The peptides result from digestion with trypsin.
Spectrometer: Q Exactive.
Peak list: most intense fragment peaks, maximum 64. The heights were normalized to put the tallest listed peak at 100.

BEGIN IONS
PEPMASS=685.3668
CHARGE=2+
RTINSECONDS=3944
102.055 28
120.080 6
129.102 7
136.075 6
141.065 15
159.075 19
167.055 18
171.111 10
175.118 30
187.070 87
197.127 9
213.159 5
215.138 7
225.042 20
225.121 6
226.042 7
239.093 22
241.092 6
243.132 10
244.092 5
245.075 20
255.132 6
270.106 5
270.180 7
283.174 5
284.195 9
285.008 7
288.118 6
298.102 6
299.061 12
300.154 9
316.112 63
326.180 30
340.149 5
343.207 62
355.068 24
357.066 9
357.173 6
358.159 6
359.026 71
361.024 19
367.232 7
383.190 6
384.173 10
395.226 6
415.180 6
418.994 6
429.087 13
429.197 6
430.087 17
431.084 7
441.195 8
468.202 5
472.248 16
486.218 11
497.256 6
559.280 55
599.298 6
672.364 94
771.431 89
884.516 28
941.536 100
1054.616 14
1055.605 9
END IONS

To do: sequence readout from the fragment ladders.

With a charge of 2+, the precursor at m/z 685.3668 amounts to 1368.719 Da as a neutral molecule.

y ions: C-terminus first, starting mass water plus a proton (19.018):
y1 175.118: +156.100 = R
y3 343.207: +168.089 = possibly A + P
y4 472.248: +129.041 = E
y5 559.280: +87.032 = S
y6 672.364: +113.084 = L/I
y7 771.431: +99.067 = V
y8 884.516: +113.085 = L/I
y9 941.536: +57.020 = G
y10 1054.616: +113.080 = L/I
What remains between the final y ion and the whole peptide (MH+)? 315.11 = possibly E + W

In the b series, reading runs from the N-terminus and begins at a proton (1.007):
b(n) 187.070: +186.063 = possibly W, or A + D, or E + G
b(n) 316.112: +129.042 = E
b(n) 429.197: +113.085 = L/I
b(n) 486.218: +57.021 = G
b(n) 599.298: +113.080 = L/I

These singly charged ions give only part of the sequence: [gap 186.063]ELGLVLSE[gap 168.089]R. L = Leu or Ile.

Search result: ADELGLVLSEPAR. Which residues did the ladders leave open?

AD accounts for the 186.063 gap (calc. 186.064).
PA accounts for the 168.089 gap (calc. 168.090).
Peptide mass: 1368.725 Da (calculated).

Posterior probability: 0.99
Peak labels: 175.118 y1 | 343.207 y3 | 472.248 y4 | 559.280 y5 | 672.364 y6 | 771.431 y7 | 884.516 y8 | 941.536 y9 | 1054.616 y10 | 187.070 b2 | 316.112 b3 | 429.197 b4 | 486.218 b5 | 599.298 b6 | 326.180 y3-NH3 | 298.102 b3-H2O | 468.202 b5-H2O | 159.075 a2 | 288.118 a3 | 171.111 LG internal | 213.159 LV internal | 215.138 EL-CO internal | 225.121 EL-H2O internal | 243.132 EL internal | 245.075 DE internal | 270.180 GLV internal | 284.195 LGL internal | 300.154 ELG internal | 340.149 DEL-H2O internal | 358.159 DEL internal | 415.180 DELG internal | 102.055 E immonium